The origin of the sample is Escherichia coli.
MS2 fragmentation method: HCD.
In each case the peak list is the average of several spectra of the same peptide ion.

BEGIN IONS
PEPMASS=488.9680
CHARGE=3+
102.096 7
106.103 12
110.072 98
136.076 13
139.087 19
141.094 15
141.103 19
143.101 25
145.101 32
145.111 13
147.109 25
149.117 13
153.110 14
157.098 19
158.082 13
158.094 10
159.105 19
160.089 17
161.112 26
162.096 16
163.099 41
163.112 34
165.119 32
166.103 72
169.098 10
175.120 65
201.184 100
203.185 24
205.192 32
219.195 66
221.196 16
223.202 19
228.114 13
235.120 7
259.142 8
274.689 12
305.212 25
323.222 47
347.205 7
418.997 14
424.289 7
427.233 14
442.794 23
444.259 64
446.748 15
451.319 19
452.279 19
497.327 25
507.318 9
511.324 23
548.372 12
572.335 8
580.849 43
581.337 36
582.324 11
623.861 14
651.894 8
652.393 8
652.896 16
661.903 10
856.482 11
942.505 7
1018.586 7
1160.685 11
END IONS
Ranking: {"(itraq8)-FK(itraq8)HPATR": "near certain, 99%"}
Modifications: an iTRAQ 8-plex tag on the N-terminus and an iTRAQ 8-plex tag on K2; Theoretical neutral mass: 1463.8822 Da; Order taken from the database: A5-T6
Matched peaks: {"110.072": "immonium H", "158.094": "y1-NH3", "175.120": "y1", "259.142": "y2-NH3", "305.212": "cleaved tag", "347.205": "y3", "424.289": "a1", "427.233": "y4-NH3", "442.794": "b2 2+", "444.259": "y4", "452.279": "b1", "507.318": "y6 2+", "511.324": "b3 2+"}